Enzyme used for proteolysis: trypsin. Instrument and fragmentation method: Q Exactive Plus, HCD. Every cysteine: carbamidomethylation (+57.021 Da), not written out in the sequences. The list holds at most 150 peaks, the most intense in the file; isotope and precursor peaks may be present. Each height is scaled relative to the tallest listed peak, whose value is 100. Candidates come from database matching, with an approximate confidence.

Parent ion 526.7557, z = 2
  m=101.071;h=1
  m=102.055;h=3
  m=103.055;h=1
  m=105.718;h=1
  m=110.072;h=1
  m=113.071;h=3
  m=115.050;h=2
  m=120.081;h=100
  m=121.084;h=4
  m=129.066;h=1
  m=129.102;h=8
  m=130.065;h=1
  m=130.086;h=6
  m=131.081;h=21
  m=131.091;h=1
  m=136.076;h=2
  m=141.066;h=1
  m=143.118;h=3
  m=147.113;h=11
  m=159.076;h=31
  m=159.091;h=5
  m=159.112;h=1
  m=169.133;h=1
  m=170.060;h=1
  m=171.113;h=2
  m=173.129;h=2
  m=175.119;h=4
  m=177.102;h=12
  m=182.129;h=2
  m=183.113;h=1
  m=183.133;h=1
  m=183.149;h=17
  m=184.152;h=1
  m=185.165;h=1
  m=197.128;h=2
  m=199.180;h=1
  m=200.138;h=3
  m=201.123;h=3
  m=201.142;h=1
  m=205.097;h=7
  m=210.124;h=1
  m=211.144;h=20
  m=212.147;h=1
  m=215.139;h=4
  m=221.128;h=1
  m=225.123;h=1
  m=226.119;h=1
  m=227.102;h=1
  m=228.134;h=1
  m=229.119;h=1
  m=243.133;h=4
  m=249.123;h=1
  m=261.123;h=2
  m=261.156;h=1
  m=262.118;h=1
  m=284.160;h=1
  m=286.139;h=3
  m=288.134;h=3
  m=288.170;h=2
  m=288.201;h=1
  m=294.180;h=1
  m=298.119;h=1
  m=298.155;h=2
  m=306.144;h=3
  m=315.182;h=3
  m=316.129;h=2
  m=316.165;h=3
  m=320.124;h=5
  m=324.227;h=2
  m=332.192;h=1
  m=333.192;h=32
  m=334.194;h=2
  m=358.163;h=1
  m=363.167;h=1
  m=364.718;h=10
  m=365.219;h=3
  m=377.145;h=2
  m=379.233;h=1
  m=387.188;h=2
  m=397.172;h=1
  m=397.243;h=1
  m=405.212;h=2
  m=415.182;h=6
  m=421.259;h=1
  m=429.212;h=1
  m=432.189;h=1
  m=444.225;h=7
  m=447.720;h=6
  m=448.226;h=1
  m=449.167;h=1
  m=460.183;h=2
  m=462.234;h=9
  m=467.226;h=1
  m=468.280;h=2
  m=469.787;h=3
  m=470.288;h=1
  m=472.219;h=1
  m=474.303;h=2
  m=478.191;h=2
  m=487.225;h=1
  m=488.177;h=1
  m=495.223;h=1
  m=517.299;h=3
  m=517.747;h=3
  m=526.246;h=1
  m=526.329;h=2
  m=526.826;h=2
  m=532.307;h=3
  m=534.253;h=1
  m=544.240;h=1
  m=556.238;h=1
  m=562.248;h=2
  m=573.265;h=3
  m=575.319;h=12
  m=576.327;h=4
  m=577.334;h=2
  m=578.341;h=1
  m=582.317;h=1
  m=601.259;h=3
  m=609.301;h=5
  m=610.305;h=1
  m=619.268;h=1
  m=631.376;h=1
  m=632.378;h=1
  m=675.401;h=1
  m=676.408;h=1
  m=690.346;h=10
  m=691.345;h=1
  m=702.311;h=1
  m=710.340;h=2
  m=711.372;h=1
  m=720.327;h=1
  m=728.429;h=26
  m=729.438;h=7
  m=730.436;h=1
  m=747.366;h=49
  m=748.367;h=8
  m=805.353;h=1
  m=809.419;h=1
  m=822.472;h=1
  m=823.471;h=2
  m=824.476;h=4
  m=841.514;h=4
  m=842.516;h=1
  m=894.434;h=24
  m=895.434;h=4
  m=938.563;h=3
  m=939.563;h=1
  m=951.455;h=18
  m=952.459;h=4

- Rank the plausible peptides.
  TGFGDIEWK
ID confidence: 0.99

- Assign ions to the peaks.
  y1 +K = 147.113 | y2 +W = 333.192 | y3 +E = 462.234 | y4 +I = 575.319 | y5 +D = 690.346 | y6 +G = 747.366 | y7 +F = 894.434 | y7++ = 447.720 | y8 +G = 951.455 | b2 +TG = 159.076 | b3 +F = 306.144 | b4 +G = 363.167 | b5 +D = 478.191 | y1-H2O = 129.102 | y1-NH3 = 130.086 | y2-H2O = 315.182 | y2-NH3 = 316.165 | y3-H2O = 444.225 | y8-H2O++ = 467.226 | b2-H2O = 141.066 | b3-H2O = 288.134 | b5-H2O = 460.183 | b6-H2O = 573.265 | b7-H2O = 702.311 | a2 = 131.081 | precursor-H2O++ = 517.747 | GF-CO internal = 177.102 | DI-CO internal = 201.123 | GF internal = 205.097 | IE-CO internal = 215.139 | IE-H2O internal = 225.123 | DI internal = 229.119 | IE internal = 243.133 | GFG internal = 262.118 | GDI internal = 286.139 | EW-H2O internal = 298.119 | EW internal = 316.129 | FGD internal = 320.124 | DIE internal = 358.163 | GFGD internal = 377.145 | GDIE internal = 415.182 | IEW internal = 429.212 | DIEW internal = 544.240 | imm(E) = 102.055 | imm(F) = 120.081 | imm(W) = 159.091 | imm(F) M+1 = 121.084 | y1-NH3 M+1 = 131.091 | y2 M+1 = 334.194 | y7++ M+1 = 448.226 | y4 M+1 = 576.327 | y4 M+2 = 577.334 | y4 M+3 = 578.341 | y5 M+1 = 691.345 | y6 M+1 = 748.367 | y7 M+1 = 895.434 | y8 M+1 = 952.459
Likely interfering peptide: IPLPVSLANK (2+), giving b2 = 211.144 | y2 = 261.156 | b3 = 324.227 | y3 = 332.192 | y5 = 532.307 | y6 = 631.376 | y7 = 728.429 | y8 = 841.514 | y9 = 938.563